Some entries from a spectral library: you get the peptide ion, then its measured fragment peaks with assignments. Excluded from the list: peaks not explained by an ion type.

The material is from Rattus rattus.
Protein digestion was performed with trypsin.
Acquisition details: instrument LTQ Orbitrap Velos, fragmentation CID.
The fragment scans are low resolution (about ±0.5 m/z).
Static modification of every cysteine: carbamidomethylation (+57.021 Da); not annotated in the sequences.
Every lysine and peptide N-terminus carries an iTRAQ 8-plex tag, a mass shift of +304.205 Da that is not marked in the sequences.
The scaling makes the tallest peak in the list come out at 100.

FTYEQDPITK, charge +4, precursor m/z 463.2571
136.04	2	imm Y
276.82	37	y(2)^2+
381.94	16	y(4)^2+
423.34	11	b(4)^2+
424.47	13	a(1)
503.16	8	y(6)^2+
552.39	100	y(2)
558.97	8	y(7)-H2O^2+
567.96	15	y(7)^2+
584.45	28	b(7)-H2O^2+
593.48	48	b(7)^2+
649.62	14	y(8)^2+
716.52	6	b(3)
1088.61	4	b(6)
ID confidence: 99%

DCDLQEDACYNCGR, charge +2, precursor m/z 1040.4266
375.19	3	y(3)-NH3
420.27	38	b(1)
506.11	4	y(4)
669.37	7	y(5)
670.33	3	y(5) iso1
695.37	39	b(3)
696.42	11	b(3) iso1
780.48	4	a(4)
808.46	15	b(4)
809.35	10	b(4) iso1
829.29	14	y(6)
900.41	100	y(7)
901.53	24	y(7) iso1
918.55	3	b(5)-H2O
936.59	24	b(5)
937.74	6	b(5) iso1
1015.52	26	y(8)
1016.49	4	y(8) iso1
1065.53	16	b(6)
1066.62	4	b(6) iso1
1127.44	7	y(9)-NH3
1128.43	2	y(9)-NH3 iso1
1144.36	13	y(9)
1162.55	3	b(7)-H2O
1180.45	81	b(7)
1181.41	41	b(7) iso1
1251.62	9	b(8)
1252.74	3	b(8) iso1
1255.60	14	y(10)-NH3
1272.42	25	y(10)
1273.52	6	y(10) iso1
1385.67	41	y(11)
1386.54	26	y(11) iso1
1411.62	5	b(9)
1412.47	2	b(9) iso1
1483.70	4	y(12)-NH3
1500.59	7	y(12)
1574.67	3	b(10)
1575.78	2	b(10) iso1
1660.70	22	y(13)
1848.85	3	b(12)
1905.71	4	b(13)
ID confidence: 99%

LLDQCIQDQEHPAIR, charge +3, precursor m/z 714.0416
288.28	5	y(2)
359.34	5	y(3)
390.34	3	a(1)
418.34	34	b(1)
419.36	5	b(1) iso1
438.34	3	y(4)-H2O
456.35	100	y(4)
457.36	22	y(4) iso1
483.45	5	y(8)^2+
531.37	22	b(2)
532.36	5	b(2) iso1
547.32	3	y(9)^2+
593.39	50	y(5)
594.40	15	y(5) iso1
646.48	42	b(3)
647.47	11	b(3) iso1
722.46	14	y(6)
723.48	5	y(6) iso1
748.15	6	y(12)^2+
774.56	25	b(4)
775.53	7	b(4) iso1
842.92	18	b(11)^2+
850.53	22	y(7)
851.54	8	y(7) iso1
862.20	10	y(14)^2+
927.23	8	b(13)^2+
934.59	25	b(5)
935.56	9	b(5) iso1
965.52	33	y(8)
966.53	12	y(8) iso1
983.72	11	b(14)^2+
1047.63	19	b(6)
1048.65	8	b(6) iso1
1076.56	10	y(9)-NH3
1077.61	4	y(9)-NH3 iso1
1093.57	23	y(9)
1094.55	11	y(9) iso1
1175.67	7	b(7)
1176.72	4	b(7) iso1
1206.61	6	y(10)
1207.62	3	y(10) iso1
1290.69	13	b(8)
1291.66	6	b(8) iso1
1418.69	4	b(9)
1547.73	13	b(10)
1548.72	10	b(10) iso1
ID confidence: 99%

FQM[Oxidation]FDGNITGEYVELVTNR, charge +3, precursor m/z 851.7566
289.33	21	y(2)
390.37	51	y(3)
391.37	9	y(3) iso1
452.37	14	b(1)
489.37	41	y(4)
490.34	11	y(4) iso1
580.42	18	b(2)
602.40	37	y(5)
603.36	12	y(5) iso1
641.02	11	y(11)^2+
687.80	42	b(9)^2+
714.35	8	y(6)-NH3
731.28	69	y(6)
732.31	26	y(6) iso1
772.10	14	b(11)-H2O^2+
862.41	43	b(12)^2+
911.97	81	b(13)^2+
967.47	10	b(14)-H2O^2+
976.66	100	b(14)^2+
1024.23	14	b(15)-H2O^2+
1082.51	70	b(16)^2+
1133.19	53	b(17)^2+
1160.55	50	b(7)
1273.73	47	b(8)
1274.70	28	b(8) iso1
1280.75	23	y(11)
1281.77	22	y(11) iso1
1374.71	13	b(9)
1375.69	10	b(9) iso1
1560.74	18	b(11)
1561.71	11	b(11) iso1
ID confidence: 99%